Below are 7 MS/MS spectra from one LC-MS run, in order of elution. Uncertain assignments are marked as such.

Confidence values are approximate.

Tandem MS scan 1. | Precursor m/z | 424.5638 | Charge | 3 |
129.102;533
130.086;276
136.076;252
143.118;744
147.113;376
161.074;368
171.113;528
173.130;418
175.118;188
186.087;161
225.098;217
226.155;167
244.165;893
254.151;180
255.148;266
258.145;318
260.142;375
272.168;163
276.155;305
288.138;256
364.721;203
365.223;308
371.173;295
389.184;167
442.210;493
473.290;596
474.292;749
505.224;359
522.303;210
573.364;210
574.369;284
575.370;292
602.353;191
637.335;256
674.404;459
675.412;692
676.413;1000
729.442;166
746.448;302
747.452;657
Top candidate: [Carbamidomethyl]-MVTAVANANVPK (low)
What each peak is:
  147.11 y1
  244.17 y2
  288.14 b2
  389.18 b3
  129.10 y1-H2O
  130.09 y1-NH3
  226.16 y2-H2O
  371.17 b3-H2O
  442.21 b4-H2O
  161.07 a1
  260.14 a2

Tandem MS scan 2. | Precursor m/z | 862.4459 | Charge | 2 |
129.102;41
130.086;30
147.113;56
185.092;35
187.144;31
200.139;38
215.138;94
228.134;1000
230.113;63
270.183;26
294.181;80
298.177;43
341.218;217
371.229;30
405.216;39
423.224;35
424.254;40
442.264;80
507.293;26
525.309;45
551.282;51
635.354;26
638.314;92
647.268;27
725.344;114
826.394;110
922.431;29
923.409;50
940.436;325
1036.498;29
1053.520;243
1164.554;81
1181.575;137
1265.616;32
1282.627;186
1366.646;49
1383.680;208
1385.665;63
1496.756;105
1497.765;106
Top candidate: AK[Formyl]LTTQINTSSQEFK (high)
Elemental formula: C74H122N20O27; Bond coverage: 13 of 14
What each peak is:
  147.11 y1
  294.18 y2
  423.22 y3
  551.28 y4
  638.31 y5
  725.34 y6
  826.39 y7
  940.44 y8
  1053.52 y9
  1181.58 y10
  1282.63 y11
  1383.68 y12
  1496.76 y13
  228.13 b2
  341.22 b3
  442.26 b4
  129.10 y1-H2O
  130.09 y1-NH3
  405.22 y3-H2O
  922.43 y8-H2O
  923.41 y8-NH3
  1036.50 y9-NH3
  1164.55 y10-NH3
  1366.65 y12-NH3
  424.25 b4-H2O
  200.14 a2
  187.14 internal LT-CO
  215.14 internal LT
  230.11 internal TQ
  270.18 internal K[Formyl]L
  371.23 internal K[Formyl]LT
  1497.77 y13 iso1

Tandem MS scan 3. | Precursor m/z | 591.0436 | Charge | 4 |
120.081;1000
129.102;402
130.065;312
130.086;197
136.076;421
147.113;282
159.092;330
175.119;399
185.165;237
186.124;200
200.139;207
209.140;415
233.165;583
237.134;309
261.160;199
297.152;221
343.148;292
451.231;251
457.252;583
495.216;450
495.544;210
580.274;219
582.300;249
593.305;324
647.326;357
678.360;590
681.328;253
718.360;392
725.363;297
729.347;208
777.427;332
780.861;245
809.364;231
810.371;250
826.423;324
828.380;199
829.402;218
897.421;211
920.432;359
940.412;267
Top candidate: no confident match

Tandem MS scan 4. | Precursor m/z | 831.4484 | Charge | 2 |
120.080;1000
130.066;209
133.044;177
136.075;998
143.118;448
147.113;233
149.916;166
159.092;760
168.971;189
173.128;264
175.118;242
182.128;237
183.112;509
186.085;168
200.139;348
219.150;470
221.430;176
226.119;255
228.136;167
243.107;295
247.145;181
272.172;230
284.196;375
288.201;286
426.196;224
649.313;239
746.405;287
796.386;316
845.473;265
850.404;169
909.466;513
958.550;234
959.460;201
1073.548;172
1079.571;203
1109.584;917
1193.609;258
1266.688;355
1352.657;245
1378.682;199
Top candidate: GIIANNGILFSESAQK (very high)
Elemental formula: C73H120N20O24; Bond coverage: 8 of 15; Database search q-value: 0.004
What each peak is:
  147.11 y1
  649.31 y6
  796.39 y7
  909.47 y8
  1079.57 y10
  1193.61 y11
  1378.68 y13
  746.41 y14++
  284.20 b3
  143.12 a2
  120.08 immonium F

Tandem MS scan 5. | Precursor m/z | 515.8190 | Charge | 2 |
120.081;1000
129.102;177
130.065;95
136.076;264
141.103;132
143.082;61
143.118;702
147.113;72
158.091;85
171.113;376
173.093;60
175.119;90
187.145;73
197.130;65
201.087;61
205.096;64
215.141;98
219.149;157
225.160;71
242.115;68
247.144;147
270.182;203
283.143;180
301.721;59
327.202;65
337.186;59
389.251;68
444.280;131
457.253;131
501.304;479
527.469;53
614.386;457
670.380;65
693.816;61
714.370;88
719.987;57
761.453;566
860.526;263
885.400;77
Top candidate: GIVFIGPSIK (very high)
Elemental formula: C50H83N11O12; Bond coverage: 6 of 9; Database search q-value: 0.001
What each peak is:
  147.11 y1
  444.28 y4
  501.30 y5
  614.39 y6
  761.45 y7
  860.53 y8
  171.11 b2
  270.18 b3
  129.10 y1-H2O
  143.12 a2
  219.15 internal VF-CO
  242.12 internal GPS
  247.14 internal VF
  120.08 immonium F

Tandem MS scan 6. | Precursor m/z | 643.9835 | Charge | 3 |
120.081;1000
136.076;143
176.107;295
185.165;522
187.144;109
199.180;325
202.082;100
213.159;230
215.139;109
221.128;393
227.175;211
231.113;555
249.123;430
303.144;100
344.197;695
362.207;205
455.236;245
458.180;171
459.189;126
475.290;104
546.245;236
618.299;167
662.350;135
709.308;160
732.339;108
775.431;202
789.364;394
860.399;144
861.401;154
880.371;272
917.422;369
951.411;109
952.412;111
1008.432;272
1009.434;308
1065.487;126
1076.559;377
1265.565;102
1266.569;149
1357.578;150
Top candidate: FTIIVGGSVGAGNYAMC[Carbamidomethyl]GR (low)
What each peak is:
  249.12 b2
  362.21 b3
  475.29 b4
  775.43 b8
  231.11 b2-H2O
  344.20 b3-H2O
  221.13 a2
  202.08 internal GGS
  120.08 immonium F
  136.08 immonium Y

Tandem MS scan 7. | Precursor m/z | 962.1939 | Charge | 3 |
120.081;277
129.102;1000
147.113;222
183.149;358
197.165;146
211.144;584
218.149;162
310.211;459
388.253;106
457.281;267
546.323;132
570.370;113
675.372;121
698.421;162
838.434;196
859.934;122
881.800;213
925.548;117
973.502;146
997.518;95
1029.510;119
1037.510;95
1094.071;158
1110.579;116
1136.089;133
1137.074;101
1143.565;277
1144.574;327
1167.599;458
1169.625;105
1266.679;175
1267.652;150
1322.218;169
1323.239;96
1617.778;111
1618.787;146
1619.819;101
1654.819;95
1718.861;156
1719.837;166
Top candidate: KIPLVFLQNITGFM[Oxidation]VGSK[Carbamidomethyl]YEASGIAK (moderate)
What each peak is:
  147.11 y1
  218.15 y2
  388.25 y4
  546.32 y6
  675.37 y7
  838.43 y8
  1110.58 y10
  1167.60 y11
  1266.68 y12
  1617.78 y15
  1718.86 y16
  859.93 y16++
  973.50 y18++
  1037.51 y19++
  1094.07 y20++
  1322.22 y24++
  881.80 y24+++
  129.10 y1-H2O
  457.28 y5-H2O
  310.21 internal PLV
  570.37 internal PLVFL
  698.42 internal PLVFLQ
  120.08 immonium F
  1618.79 y15 iso1

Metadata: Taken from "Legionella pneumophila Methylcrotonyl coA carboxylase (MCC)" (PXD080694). The study's record names Legionella pneumophila subsp. pneumophila and Legionella pneumophila subsp. pneumophila str. Philadelphia 1. StrepXT affinity purification, SDS-PAGE, gel band excision, digestion, LC-MS/MS on Orbitrap Exploris 240. Sample details: strain: Philadelphia 1 (ATCC 33152); extract: StrepXT affinity purification, SDS-PAGE gel band. Digestion protease: trypsin. Instrument used: Orbitrap Exploris 240.